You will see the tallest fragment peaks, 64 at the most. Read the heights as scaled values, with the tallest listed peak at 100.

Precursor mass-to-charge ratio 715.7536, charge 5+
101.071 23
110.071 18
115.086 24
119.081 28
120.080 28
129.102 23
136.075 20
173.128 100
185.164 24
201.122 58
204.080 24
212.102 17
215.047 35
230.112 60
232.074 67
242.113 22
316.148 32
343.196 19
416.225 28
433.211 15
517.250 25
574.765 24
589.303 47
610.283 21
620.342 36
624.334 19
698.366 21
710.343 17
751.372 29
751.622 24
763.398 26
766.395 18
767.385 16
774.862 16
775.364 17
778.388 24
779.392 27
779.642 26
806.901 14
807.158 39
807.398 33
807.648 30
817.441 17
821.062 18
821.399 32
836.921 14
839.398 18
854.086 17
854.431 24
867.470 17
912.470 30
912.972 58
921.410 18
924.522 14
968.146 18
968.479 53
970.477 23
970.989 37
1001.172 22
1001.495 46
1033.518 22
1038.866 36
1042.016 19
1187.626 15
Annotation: 101.071 is Q immonium; 110.071 is H immonium; 136.075 is Y immonium; 204.080 is a2; 232.074 is b2; 343.196 is TQL internal; 416.225 is y8^2; 433.211 is y4; 517.250 is y10^2; 574.765 is y11^2; 589.303 is y6; 610.283 is y12^2; 710.343 is y14^2; 774.862 is y15^2; 775.364 is y15^2 13C; 821.062 is y22^3; 821.399 is y22^3 13C; 839.398 is y16^2; 854.086 is y23^3; 968.146 is y26^3; 968.479 is y26^3 13C; 1001.172 is y27^3; 1033.518 is y10; 1038.866 is y28^3
Sequence: AC(cam)TQLVDNLVEHILKYEESLADSDNKGVNSGR (high, 90%)
Modified residues: carbamidomethylation on C2 | Calculated mass: 3573.7369 Da | Intensity explained: 35% | Cleavages seen: 15 of 31

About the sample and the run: The origin of the sample is Homo sapiens. The sample: extract: whole proteome; method: triplex SILAC (light/medium/heavy), basic reversed-phase fractionation, Q Exactive; silac mix: light lenalidomide 1 uM, medium lenalidomide 10 uM, heavy DMSO; fraction: 20. Proteins were proteolysed with trypsin. The fragmentation method was HCD.